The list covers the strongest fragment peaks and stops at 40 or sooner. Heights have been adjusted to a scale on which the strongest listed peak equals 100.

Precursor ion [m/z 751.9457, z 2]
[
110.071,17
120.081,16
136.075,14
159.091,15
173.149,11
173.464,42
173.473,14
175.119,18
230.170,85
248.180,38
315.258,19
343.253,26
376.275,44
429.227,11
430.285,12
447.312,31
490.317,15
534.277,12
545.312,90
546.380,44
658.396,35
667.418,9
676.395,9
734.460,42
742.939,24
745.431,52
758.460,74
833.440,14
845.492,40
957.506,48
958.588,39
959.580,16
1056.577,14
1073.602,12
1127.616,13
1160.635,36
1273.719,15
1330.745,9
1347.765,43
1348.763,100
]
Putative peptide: [TMT6plex]-LSDLSPDVAK[TMT6plex]
P(correct): 0.99
Modifications: a TMT 6/10/11-plex tag on the N-terminus and a TMT 6/10/11-plex tag on K10 | Chemical formula: C61[13C]8H117N13[15N]2O21 | Explained intensity: 57% | Bonds covered: 8 of 9 | Taxon: Chaetomium thermophilum
Identified fragments: 376.28 is y1, 447.31 is y2, 546.38 is y3, 758.46 is y5, 845.49 is y6, 1073.60 is y8, 1160.64 is y9, 343.25 is b1, 430.29 is b2, 545.31 is b3, 658.40 is b4, 745.43 is b5, 957.51 is b7, 1056.58 is b8, 1127.62 is b9, 315.26 is a1, 742.94 is p-H2O^2, 230.17 is cleaved tag

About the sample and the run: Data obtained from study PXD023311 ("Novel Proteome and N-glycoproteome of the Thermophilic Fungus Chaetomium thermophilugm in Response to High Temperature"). The sample was sourced from Thermochaetoides thermophila. Cleavage enzyme: trypsin. Instrument = Q Exactive Plus; fragmentation = HCD.